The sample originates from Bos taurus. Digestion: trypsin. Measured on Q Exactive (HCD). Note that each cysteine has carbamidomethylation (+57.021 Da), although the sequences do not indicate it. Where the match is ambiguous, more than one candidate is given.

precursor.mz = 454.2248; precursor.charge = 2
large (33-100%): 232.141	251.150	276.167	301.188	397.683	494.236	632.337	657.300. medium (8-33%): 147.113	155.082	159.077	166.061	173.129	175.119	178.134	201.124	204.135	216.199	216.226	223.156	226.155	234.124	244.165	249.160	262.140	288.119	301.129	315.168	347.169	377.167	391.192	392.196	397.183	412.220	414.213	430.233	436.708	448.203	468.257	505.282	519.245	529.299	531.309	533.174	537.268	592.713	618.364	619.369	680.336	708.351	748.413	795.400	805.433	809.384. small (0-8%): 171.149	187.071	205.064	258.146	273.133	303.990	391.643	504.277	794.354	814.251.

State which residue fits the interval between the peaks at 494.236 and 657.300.
Peak-to-peak difference 163.064; matches tyrosine (Y), residue mass 163.063.

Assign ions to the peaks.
{"175.119": "y1 +R", "232.141": "y2 +G", "347.169": "y3 +N(+0.98)", "494.236": "y4 +F", "657.300": "y5 +Y", "794.354": "y6 +H", "397.683": "y6^2", "251.150": "b2 +LH", "414.213": "b3 +Y", "223.156": "a2"}

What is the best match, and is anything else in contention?
LHYFN(+0.98)GR
Assignment confidence: 0.99
Alternatives: nothing close

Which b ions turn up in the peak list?
b2 and b3.

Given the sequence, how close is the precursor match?
We calculate m/z 454.2247, so the error is +0.3 ppm.